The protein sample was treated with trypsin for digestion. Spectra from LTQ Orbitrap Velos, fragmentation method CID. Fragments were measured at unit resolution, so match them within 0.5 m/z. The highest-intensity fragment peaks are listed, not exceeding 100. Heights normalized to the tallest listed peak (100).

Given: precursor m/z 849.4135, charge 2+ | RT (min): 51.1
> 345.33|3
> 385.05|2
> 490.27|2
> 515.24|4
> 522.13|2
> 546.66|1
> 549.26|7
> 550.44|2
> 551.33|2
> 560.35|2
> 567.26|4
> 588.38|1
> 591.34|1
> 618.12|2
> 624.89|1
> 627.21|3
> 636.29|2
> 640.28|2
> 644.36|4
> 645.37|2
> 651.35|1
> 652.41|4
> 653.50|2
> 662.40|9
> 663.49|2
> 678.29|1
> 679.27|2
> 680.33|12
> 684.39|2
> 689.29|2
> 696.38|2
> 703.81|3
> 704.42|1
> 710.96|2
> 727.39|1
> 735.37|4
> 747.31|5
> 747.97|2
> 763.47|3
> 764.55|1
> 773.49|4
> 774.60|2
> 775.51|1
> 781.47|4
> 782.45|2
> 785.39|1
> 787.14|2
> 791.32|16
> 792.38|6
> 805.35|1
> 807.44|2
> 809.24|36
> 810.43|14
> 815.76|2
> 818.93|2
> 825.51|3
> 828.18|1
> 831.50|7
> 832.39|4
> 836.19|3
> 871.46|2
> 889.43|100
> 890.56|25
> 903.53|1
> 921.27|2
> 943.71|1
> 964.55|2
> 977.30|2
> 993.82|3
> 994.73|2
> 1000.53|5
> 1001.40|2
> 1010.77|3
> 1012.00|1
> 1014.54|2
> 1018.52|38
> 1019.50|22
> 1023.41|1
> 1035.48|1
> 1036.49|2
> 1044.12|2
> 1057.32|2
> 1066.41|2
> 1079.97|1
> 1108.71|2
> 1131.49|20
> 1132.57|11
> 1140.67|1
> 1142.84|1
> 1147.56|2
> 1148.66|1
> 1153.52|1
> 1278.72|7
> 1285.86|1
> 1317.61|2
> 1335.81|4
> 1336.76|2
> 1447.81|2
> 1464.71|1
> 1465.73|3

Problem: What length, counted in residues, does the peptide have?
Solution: Number of residues: 17.

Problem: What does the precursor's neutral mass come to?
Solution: With 1.00728 as the proton mass, (m/z − 1.00728) × 2 = 1696.812 Da.

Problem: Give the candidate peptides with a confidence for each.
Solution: GFSAGFIEPGPSGLM(+15.99)SK
Assignment confidence: 99%

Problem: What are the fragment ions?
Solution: 551.33 is y5, 735.37 is y7, 889.43 is y9, 1018.52 is y10, 1131.49 is y11, 1278.72 is y12, 703.81 is y14++, 747.31 is y15++, 567.26 is b6, 680.33 is b7, 809.24 is b8, 871.46 is y9-H2O, 1000.53 is y10-H2O, 549.26 is b6-H2O, 662.40 is b7-H2O, 791.32 is b8-H2O, 652.41 is a7, 781.47 is a8, 550.44 is b6-H2O isotope, 663.49 is b7-H2O isotope, 810.43 is b8 isotope, 890.56 is y9 isotope, 1019.50 is y10 isotope, 1132.57 is y11 isotope

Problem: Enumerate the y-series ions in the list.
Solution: y5, y7, y9, y10, y11, y12, y14 and y15.

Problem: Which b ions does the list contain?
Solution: b6, b7 and b8.

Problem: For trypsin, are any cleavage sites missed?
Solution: Zero.

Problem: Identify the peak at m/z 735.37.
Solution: The peak at m/z 735.37 belongs to y7, i.e. the last 7 residues (PSGLMSK), charge 1+.